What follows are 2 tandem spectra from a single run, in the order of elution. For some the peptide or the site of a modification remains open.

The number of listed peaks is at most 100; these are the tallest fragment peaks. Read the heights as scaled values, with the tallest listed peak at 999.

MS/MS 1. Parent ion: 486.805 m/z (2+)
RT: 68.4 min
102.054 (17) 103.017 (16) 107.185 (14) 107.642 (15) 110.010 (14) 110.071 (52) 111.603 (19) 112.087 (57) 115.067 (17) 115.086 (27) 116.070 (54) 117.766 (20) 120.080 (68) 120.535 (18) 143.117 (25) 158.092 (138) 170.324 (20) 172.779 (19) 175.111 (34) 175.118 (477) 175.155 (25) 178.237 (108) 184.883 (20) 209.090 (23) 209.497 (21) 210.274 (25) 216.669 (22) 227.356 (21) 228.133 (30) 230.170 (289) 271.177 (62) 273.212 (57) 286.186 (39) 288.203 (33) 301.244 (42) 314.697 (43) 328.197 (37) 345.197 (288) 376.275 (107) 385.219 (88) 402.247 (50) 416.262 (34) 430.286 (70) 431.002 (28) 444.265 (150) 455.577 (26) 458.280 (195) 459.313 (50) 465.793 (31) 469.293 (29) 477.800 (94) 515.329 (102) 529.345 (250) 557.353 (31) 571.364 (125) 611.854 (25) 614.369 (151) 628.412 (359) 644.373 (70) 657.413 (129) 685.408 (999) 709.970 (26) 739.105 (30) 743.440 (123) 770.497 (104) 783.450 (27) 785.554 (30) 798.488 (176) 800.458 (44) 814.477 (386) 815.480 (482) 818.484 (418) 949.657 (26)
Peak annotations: y1 = 175.118; y2 = 288.203; y4 = 402.247; y5 = 515.329; y6 = 628.412; b1 = 345.197; b2 = 458.280; b3 = 571.364; b5 = 685.408; b6 = 798.488; y1-NH3 = 158.092; y2-NH3 = 271.177; y3-NH3 = 328.197; y4-NH3 = 385.219; a2 = 430.286; a5 = 657.413; a6 = 770.497; precursor-H2O++ = 477.800; int LGG = 228.133; Imm-R-NH3 = 112.087; intact tag = 230.170
Suggested sequence: (+229.16)-DILGGIR
Reliability: very low, 30%
Other contenders: (+229.16)-DILGGLR, very low, 30%; something unlisted, low, 40%
Neutral mass: 971.595 Da

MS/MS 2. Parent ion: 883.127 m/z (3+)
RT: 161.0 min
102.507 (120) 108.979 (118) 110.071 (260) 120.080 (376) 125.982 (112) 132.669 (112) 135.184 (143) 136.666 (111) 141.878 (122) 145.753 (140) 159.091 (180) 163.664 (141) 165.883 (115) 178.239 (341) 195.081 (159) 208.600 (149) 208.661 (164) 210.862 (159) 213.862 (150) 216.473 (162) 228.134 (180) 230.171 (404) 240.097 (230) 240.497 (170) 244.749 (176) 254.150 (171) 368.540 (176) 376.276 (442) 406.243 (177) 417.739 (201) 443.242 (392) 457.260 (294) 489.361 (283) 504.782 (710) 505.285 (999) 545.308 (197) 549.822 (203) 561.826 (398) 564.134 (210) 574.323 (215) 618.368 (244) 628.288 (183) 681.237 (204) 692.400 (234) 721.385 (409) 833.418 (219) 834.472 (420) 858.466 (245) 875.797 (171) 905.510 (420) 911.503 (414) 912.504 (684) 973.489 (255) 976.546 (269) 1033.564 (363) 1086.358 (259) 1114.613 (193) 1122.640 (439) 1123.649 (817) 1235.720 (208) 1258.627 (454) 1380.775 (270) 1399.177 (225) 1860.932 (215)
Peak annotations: y4 = 545.308; y7 = 858.466; y8 = 973.489; y11 = 1258.627; b3 = 574.323; b4 = 721.385; b5 = 834.472; b6 = 905.510; b7 = 976.546; b8 = 1033.564; b9-H2O = 1114.613; int AGV = 228.134; Imm-F = 120.080; Imm-W = 159.091; intact tag = 230.171
Suggested sequence: (+229.16)-WASFLAAGVEQGDLDEALQELR
Reliability: fairly high, 90%
Cleavages seen: 10 of 21; Neutral mass: 2646.359 Da

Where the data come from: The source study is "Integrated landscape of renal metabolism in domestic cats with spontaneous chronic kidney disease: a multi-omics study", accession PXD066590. Source species: Felis catus. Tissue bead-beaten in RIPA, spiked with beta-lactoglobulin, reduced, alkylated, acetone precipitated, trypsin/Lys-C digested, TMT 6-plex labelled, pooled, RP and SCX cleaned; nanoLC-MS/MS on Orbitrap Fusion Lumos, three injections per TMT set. The sample: material: kidney medulla. Digestion of the proteins employed trypsin. Run on Orbitrap Fusion Lumos.